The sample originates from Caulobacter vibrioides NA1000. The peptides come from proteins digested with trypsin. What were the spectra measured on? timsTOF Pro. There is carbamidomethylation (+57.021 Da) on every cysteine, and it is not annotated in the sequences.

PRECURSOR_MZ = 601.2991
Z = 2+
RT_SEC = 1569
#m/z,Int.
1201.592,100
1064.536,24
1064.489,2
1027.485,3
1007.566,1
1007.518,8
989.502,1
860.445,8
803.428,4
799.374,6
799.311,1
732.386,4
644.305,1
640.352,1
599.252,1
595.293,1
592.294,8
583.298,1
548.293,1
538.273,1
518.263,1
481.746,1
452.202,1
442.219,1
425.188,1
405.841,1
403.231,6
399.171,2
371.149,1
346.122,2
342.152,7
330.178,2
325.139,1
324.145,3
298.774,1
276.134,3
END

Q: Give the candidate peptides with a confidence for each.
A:
1) HGFGALTDVER (secure)

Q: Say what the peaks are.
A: internal FGA at 276.134, b3-H2O at 324.145, b3 at 342.152, b4 at 399.171, y3 at 403.231, b5-H2O at 452.202, y4 at 518.263, b6 at 583.298, precursor-H2O²⁺ at 592.294, y6 at 732.386, b8 at 799.374, y7 at 803.428, y8 at 860.445, y9-H2O at 989.502, y9 at 1007.518, b10 at 1027.485, y10 at 1064.536, precursor at 1201.592

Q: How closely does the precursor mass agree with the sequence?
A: The computed m/z is 601.3016; the error is therefore -4.2 ppm.

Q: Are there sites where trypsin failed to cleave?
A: Count: 0.